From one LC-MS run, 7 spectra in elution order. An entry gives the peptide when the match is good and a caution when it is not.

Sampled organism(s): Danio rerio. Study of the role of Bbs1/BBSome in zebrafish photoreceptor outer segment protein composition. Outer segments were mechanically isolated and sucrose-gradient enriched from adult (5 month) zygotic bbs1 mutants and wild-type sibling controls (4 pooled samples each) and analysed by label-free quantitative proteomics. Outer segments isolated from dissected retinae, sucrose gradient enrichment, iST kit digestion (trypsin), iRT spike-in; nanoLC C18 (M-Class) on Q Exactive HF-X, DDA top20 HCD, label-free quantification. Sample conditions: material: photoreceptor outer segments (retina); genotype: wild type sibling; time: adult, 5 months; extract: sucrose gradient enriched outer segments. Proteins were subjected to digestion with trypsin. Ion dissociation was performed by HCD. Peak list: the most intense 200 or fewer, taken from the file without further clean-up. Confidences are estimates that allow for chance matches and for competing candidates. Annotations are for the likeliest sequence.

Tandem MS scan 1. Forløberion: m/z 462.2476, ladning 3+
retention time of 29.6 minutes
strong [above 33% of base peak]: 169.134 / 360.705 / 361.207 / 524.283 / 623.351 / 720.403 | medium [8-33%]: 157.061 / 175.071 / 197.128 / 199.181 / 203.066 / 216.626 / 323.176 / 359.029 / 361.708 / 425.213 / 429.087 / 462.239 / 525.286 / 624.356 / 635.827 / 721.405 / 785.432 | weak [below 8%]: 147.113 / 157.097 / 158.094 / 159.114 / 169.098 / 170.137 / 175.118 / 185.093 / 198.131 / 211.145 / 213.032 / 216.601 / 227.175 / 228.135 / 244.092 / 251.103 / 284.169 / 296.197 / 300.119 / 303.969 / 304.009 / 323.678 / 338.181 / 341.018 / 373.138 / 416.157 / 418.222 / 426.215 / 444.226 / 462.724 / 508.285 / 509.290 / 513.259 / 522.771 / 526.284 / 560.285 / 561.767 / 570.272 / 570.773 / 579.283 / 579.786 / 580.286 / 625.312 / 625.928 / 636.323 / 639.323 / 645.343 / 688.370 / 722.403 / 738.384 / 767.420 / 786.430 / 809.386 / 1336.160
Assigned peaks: y1 (147.113), y2 (284.169), y4 (560.285), y5 (688.370), y6 (785.432), y9^2 (579.283), y10^2 (635.827), b2 (227.175), y6-H2O (767.420), y8-H2O^2 (513.259), y9-H2O^2 (570.272), y9-NH3^2 (570.773), a2 (199.181), y9^2 13C (579.786), y9^2 13C2 (580.286), y10^2 13C (636.323), y6 13C (786.430)
Proposed peptide: ILNEEPKFEHK at M+1 (probable, 90%)
Mods: none; Share of listed intensity explained: 10%; Organism: Danio rerio

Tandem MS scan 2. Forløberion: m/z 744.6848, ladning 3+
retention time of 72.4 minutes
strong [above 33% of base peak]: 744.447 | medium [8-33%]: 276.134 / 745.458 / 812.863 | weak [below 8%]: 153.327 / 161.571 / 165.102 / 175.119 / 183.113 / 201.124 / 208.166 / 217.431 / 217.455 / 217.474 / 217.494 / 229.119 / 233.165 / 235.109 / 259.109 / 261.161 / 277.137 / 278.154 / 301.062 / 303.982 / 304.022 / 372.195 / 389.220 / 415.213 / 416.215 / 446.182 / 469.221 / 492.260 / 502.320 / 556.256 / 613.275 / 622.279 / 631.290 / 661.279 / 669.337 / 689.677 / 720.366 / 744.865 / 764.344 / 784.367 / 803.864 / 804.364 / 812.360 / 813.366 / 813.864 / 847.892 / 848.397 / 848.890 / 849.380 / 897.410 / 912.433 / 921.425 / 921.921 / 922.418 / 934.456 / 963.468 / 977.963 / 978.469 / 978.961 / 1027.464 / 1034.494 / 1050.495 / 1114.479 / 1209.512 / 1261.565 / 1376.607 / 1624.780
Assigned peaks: y2 (278.154), y3 (415.213), y5 (661.279), y7 (897.410), y13^2 (812.360), y14^2 (847.892), y15^2 (921.425), y16^2 (977.963), b2 (276.134), b3 (389.220), y13-NH3^2 (803.864), b2-NH3 (259.109), b3-NH3 (372.195), b2 13C (277.137), y3 13C (416.215), y13-NH3^2 13C (804.364), y13^2 13C (812.863), y13^2 13C2 (813.366), y13^2 13C3 (813.864), y14^2 13C (848.397), y15^2 13C (921.921), y15^2 13C2 (922.418), y16^2 13C (978.469)
Proposed peptide: FQIFAPNQQQMHVMDHMK at M+2 (probable, 90%)
Mods: none; Share of listed intensity explained: 30%; Organism: Danio rerio

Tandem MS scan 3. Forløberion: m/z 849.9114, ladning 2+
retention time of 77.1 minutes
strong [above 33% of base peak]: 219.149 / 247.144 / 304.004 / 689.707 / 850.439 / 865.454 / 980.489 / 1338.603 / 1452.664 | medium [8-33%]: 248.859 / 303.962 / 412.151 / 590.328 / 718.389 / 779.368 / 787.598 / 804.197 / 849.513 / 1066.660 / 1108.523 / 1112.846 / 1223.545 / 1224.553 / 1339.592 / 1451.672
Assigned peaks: y5 (590.328), y6 (718.389), y7 (865.454), y8 (980.489), y9 (1108.523), y10 (1223.545), y11 (1338.603), y12 (1451.672), b2 (247.144), a2 (219.149), y10 13C (1224.553), y12 13C (1452.664)
Proposed peptide: FVIDDQDFQNSLTR at M+1 (confident, 99%)
Mods: none; Share of listed intensity explained: 58%; Organism: Danio rerio

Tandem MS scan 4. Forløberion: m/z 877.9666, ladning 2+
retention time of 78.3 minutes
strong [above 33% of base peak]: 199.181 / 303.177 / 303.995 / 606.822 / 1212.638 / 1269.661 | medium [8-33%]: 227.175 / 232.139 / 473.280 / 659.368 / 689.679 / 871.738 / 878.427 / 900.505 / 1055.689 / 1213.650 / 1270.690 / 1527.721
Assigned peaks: y2 (232.139), y3 (303.177), y5 (473.280), y6 (659.368), y8 (900.505), y12 (1212.638), y12^2 (606.822), y13 (1269.661), y15 (1527.721), b2 (227.175), a2 (199.181), y12 13C (1213.650)
Proposed peptide: IIEEGPGGTLQWAVAGR at M+1 (confident, 99%)
Mods: none; Share of listed intensity explained: 65%; Organism: Danio rerio

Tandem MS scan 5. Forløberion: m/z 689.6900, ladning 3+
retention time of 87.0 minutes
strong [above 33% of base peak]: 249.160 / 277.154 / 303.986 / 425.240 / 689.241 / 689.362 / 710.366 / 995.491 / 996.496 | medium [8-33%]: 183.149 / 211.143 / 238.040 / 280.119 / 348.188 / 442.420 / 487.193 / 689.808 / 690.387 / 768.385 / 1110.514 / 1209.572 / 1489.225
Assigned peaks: y8 (995.491), y9 (1110.514), y10 (1209.572), y12^2 (710.366), b2 (277.154), b3 (348.188), a2 (249.160), int(PI-CO) (183.149), int(PI) (211.143), int(DPIV) (425.240), y8 13C (996.496)
Proposed peptide: YLAALDPIVDPEELNHTR at M+1 (probable, 90%)
Mods: none; Share of listed intensity explained: 53%; Organism: Danio rerio

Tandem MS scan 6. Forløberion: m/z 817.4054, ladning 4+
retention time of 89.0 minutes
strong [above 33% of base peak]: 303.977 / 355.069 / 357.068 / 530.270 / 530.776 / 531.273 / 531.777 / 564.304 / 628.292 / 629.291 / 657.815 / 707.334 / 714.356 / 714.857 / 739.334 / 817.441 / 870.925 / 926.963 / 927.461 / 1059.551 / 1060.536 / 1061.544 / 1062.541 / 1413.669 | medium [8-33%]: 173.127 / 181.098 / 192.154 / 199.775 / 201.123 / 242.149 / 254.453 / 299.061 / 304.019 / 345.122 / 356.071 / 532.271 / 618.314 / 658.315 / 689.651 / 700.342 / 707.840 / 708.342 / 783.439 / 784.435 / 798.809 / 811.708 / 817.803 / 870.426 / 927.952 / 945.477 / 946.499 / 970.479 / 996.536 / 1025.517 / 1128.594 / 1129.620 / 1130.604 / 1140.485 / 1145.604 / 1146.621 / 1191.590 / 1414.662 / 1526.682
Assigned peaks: y6 (628.292), y9 (970.479), y13 (1413.669), y13^2 (707.334), b12^2 (657.815), b13^2 (714.356), b16^2 (870.426), b17^2 (926.963), b17^3 (618.314), y7-NH3 (739.334), int(PC(+57.02)S) (345.122), y6 13C (629.291), b12^2 13C (658.315), y13^2 13C (707.840), y13^2 13C2 (708.342), b13^2 13C (714.857), b16^2 13C (870.925), b17^2 13C (927.461), y13 13C (1414.662)
Proposed peptide: KAGEQGHPFTFNIPTNLPC(+57.02)SVTLQPGPDDK at M+1 (possible, 60%)

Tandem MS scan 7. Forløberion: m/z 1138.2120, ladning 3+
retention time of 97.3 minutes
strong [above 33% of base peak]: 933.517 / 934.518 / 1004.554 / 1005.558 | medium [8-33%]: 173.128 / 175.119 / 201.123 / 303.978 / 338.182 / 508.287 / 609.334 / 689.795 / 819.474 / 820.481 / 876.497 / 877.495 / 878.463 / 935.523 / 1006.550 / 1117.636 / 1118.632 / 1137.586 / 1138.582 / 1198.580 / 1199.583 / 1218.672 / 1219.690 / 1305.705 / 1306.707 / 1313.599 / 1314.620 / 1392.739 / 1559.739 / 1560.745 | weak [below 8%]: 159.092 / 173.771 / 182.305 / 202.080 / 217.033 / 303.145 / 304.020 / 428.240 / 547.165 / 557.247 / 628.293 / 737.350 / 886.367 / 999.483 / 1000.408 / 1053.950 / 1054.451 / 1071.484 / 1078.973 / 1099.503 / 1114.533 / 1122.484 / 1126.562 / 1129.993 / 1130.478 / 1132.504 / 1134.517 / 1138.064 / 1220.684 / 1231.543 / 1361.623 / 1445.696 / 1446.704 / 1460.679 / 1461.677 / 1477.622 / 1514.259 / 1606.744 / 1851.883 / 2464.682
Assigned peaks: y1 (175.119), y2 (338.182), y4 (508.287), y5 (609.334), y7 (819.474), y8 (876.497), y9 (933.517), y10 (1004.554), y11 (1117.636), y12 (1218.672), y13 (1305.705), y14 (1392.739), y18 (1851.883), b2 (201.123), b7 (737.350), b10 (1099.503), b11 (1198.580), b12 (1313.599), b13 (1460.679), b14 (1559.739), a2 (173.128), int(NS) (202.080), y7 13C (820.481), y8 13C (877.495), y9 13C (934.518), y9 13C2 (935.523), y10 13C (1005.558), y11 13C (1118.632), b11 13C (1199.583), y13 13C (1306.707), b13 13C (1461.677), b14 13C (1560.745)
Proposed peptide: SILNN(+0.98)GHSFQVDFVDDDNSSTLAGGPITGIYR at M+2 (likely, 75%) or SILN(+0.98)NGHSFQVDFVDDDNSSTLAGGPITGIYR at M+2 (unlikely, 15%)
Organism: Danio rerio